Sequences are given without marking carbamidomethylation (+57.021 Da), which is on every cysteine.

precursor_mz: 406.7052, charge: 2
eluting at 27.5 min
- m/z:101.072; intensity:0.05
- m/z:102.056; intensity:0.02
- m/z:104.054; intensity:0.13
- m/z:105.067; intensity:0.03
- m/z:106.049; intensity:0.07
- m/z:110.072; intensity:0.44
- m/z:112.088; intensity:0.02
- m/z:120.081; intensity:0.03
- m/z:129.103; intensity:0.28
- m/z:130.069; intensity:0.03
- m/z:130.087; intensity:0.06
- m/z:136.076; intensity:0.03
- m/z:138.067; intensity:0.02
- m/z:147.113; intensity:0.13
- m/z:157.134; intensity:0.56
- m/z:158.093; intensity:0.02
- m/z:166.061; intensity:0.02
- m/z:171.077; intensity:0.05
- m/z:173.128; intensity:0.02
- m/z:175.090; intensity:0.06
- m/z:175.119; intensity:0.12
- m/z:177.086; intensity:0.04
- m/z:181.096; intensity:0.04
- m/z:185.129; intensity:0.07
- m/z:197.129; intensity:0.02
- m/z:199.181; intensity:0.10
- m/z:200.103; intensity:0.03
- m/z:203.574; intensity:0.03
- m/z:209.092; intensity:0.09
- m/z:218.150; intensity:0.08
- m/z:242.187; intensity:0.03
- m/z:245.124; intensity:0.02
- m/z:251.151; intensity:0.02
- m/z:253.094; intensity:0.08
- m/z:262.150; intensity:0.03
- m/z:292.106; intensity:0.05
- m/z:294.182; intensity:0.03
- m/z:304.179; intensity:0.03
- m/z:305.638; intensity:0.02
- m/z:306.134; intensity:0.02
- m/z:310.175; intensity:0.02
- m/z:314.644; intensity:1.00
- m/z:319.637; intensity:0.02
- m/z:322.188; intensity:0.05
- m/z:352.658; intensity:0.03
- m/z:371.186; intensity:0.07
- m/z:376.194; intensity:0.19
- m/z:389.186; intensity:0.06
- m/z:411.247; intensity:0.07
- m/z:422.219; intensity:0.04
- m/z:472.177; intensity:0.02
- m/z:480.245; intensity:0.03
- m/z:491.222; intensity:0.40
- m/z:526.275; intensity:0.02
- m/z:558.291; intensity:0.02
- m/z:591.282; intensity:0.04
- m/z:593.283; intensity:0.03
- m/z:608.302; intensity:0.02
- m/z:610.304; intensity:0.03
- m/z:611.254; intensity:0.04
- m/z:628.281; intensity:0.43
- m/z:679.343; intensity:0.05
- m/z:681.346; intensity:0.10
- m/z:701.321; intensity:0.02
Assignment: AIHDNSR - 0.99
Theoretical neutral mass: 811.3937 Da
Error: +2.7 ppm
Explained intensity: 63%
Cleavages seen: 6 of 6
Protein match: Protein unc-45 homolog B (UNC45B, Q8IWX7)
Location: 313-319
Residues the ladder does not order: none
Peak labels: {"314.644": "y5^2", "157.134": "a2", "110.072": "Imm-H", "628.281": "y5", "491.222": "y4", "376.194": "y3", "175.119": "y1", "253.094": "internal HD", "185.129": "b2", "371.186": "y6^2", "322.188": "b3", "611.254": "y5-17", "304.179": "b3-18", "262.150": "y2", "306.134": "y5-17^2", "305.638": "y5-18^2", "251.151": "internal IH", "158.093": "y1-17", "245.124": "y2-17", "112.088": "Imm-R-17"}

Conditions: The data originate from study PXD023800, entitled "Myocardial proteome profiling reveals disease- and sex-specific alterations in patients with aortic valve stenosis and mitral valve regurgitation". The sample comes from Homo sapiens. Recorded for this sample: run type: pooled QC; method: Q Exactive HF-X, label-free data-dependent acquisition, unfractionated. Protein digestion was performed with trypsin. Acquired with HCD fragmentation.